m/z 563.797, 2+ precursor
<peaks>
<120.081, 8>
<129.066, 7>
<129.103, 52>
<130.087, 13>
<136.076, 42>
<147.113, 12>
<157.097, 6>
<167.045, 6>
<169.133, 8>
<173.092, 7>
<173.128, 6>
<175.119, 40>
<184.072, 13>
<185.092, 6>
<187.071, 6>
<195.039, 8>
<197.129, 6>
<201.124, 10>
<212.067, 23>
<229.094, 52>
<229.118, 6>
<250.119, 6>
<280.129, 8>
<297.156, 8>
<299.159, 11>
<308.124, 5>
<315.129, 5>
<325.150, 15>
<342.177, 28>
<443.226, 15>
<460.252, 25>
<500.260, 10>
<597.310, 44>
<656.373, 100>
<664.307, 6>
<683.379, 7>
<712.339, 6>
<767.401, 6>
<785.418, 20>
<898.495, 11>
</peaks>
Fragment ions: y1 175.12 | y4 460.25 | y6 656.37 | y7 785.42 | y8 898.50 | b2 229.09 | b3 342.18 | y4-NH3 443.23 | y7-H2O 767.40 | b2-NH3 212.07 | b3-NH3 325.15 | internal-PS-CO 157.10 | internal-PV-CO 169.13 | internal-PS 185.09 | internal-PV 197.13
Possible sequences:
- NNLEPVPSTR, 99%
Mods: none | Chemical formula: C47H79N15O17 | Theoretical neutral mass: 1125.5778 Da | Intensity explained: 54% | Cleavages seen: 5 of 9 | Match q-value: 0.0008 | Neutral mass: 1125.579 Da

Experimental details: Sample source (organism): Mus musculus. Recorded for this sample: material: kidney mitochondrial membranes; genotype: wild type; health: healthy; time: age 4-5 weeks. The digestion used trypsin. Which instrument and fragmentation? Q Exactive HF and HCD.